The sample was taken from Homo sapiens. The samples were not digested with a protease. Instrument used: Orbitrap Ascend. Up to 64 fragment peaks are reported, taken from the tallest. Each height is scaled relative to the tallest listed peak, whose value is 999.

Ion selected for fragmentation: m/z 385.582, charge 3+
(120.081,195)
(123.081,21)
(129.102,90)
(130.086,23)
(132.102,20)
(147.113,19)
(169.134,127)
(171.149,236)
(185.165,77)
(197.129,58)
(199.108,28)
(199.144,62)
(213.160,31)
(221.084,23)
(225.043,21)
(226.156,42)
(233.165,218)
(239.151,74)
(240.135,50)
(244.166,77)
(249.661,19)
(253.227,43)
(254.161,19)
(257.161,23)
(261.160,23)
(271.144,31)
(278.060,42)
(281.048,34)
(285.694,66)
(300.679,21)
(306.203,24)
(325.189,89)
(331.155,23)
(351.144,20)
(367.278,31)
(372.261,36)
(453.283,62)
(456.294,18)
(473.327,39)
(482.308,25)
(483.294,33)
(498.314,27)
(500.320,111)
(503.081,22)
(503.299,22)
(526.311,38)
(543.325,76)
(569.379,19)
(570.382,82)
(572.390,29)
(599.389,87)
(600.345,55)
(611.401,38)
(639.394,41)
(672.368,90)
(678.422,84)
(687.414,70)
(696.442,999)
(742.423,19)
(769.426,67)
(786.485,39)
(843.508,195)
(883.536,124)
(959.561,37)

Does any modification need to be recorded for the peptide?
Negative.

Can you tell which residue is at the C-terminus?
Lysine, symbol K.

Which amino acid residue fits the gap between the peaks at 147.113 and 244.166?
Taking the difference yields 97.053, in agreement with proline (P), residue mass 97.053.

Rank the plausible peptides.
{"VVLFPVQKPK": "secure"}

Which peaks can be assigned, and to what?
y6 696.442 | a2 171.149 | int. LF-28 233.165 | imm F 120.081 | y7 843.508 | int. PV-28 169.134 | y4 500.320 | y1-18 129.102 | int. PVQ 325.189 | y5 599.389 | y2 244.166 | int. VL-28 185.165 | b2 199.144 | int. PVQK 453.283 | int. PV 197.129 | y2-18 226.156 | y3 372.261 | y4-17 483.294 | int. VL 213.160 | y4-18 482.308 | y1-17 130.086 | int. LF 261.160 | int. QK 257.161 | y1 147.113 | b8^2 456.294

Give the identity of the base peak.
The peak at m/z 696.442 comes from y6, that is, the last 6 residues (PVQKPK), charge 1+.

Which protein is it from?
Proline-rich acidic protein 1 (PRAP1, Q96NZ9), residues 60 to 69.